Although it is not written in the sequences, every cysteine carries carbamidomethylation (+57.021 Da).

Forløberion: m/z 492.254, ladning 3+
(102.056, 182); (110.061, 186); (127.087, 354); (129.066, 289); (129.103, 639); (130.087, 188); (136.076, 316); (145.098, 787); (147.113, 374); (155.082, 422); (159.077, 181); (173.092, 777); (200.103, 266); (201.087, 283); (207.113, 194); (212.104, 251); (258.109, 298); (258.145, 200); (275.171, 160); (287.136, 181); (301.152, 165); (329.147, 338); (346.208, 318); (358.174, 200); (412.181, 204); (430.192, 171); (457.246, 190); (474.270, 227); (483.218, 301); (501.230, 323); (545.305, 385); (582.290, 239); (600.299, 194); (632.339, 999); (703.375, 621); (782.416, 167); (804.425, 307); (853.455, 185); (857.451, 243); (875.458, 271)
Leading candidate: ATGAEAVATASAQAQK
Confidence in the match: very strong
Chemical formula: C60H103N19O24
Calculated mass: 1473.7423 Da
Intensity explained: 89%
From protein: Coatomer subunit gamma (FUG_LOCUS251764, A0A2H3GTB5)
Residues: 636-651
Organism: Gibberella zeae
Observed mass: 1473.740 Da
Peaks accounted for:
y6: 632.339
a2: 145.098
b2: 173.092
y1-H2O: 129.103
y7: 703.375
b2-H2O: 155.082
y5: 545.305
y1: 147.113
int GAEA: 329.147
b6: 501.230
y3: 346.208
y8: 804.425
b6-H2O: 483.218
int GAE: 258.109
int GA: 129.066
int AE: 201.087
y9: 875.458
int AQ: 200.103
b3-H2O: 212.104
y9-H2O: 857.451
b7-H2O: 582.290
y4: 474.270
b5-H2O: 412.181
y2-NH3: 258.145
int ASAQ: 358.174
b7: 600.299
y4-NH3: 457.246
y1-NH3: 130.087
immonium E: 102.056
int TG: 159.077
int SAQ: 287.136
b5: 430.192
b4: 301.152
y2: 275.171

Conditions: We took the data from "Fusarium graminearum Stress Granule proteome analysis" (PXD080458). Sample: Fusarium graminearum. Conditions of this sample: extract: stress granule-enriched fraction. Enzyme used for proteolysis: trypsin. Acquired on Q Exactive.